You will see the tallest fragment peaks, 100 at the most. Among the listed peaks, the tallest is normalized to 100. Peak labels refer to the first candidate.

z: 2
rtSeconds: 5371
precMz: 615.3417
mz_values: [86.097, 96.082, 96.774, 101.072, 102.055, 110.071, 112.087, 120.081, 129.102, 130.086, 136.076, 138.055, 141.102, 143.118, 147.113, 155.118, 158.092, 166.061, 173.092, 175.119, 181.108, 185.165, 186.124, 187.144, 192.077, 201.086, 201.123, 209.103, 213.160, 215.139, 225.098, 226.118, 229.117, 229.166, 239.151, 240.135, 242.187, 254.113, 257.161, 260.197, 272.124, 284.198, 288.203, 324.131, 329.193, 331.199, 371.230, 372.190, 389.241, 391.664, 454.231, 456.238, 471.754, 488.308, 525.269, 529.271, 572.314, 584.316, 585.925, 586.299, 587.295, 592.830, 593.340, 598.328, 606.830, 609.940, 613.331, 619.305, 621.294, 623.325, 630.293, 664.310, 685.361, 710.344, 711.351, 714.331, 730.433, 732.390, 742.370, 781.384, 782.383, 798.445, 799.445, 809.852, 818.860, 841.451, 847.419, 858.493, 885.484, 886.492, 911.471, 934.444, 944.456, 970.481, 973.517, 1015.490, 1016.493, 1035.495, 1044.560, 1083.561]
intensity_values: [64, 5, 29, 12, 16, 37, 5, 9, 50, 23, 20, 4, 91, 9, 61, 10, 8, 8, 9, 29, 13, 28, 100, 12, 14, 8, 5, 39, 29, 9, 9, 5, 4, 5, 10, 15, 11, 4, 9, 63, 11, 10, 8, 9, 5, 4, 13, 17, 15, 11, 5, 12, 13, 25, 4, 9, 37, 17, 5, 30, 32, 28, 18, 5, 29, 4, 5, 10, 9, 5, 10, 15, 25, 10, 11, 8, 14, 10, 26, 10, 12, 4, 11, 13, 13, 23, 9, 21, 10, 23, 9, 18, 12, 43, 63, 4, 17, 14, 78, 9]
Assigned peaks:
* 86.097 = imm(L/I)
* 101.072 = imm(Q)
* 102.055 = imm(E)
* 129.102 = y1-H2O
* 130.086 = y1-NH3
* 147.113 = y1
* 186.124 = b1
* 229.166 = a2
* 239.151 = b2-H2O
* 240.135 = b2-NH3
* 242.187 = y2-H2O
* 257.161 = b2
* 260.197 = y2
* 371.230 = y3-H2O
* 372.190 = b3
* 389.241 = y3
* 488.308 = y4
* 606.830 = prec-NH3(2+)
* 613.331 = b5
* 730.433 = y6
* 742.370 = b6
* 841.451 = b7
* 858.493 = y7
* 970.481 = b8
* 973.517 = y8
* 1044.560 = y9
* 1083.561 = b9
Rank 1: (+57.02)-KADQLEVELK - 0.50; else K(+57.02)ADQLEVELK - 0.40
Localization is not certain.

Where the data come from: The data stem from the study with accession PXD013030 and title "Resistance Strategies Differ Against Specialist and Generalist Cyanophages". Experimental condition: organism: Synechococcus; treatment: cyanophage infection. Peptides were generated by digestion with trypsin. Instrument: Q Exactive (fragmentation by HCD).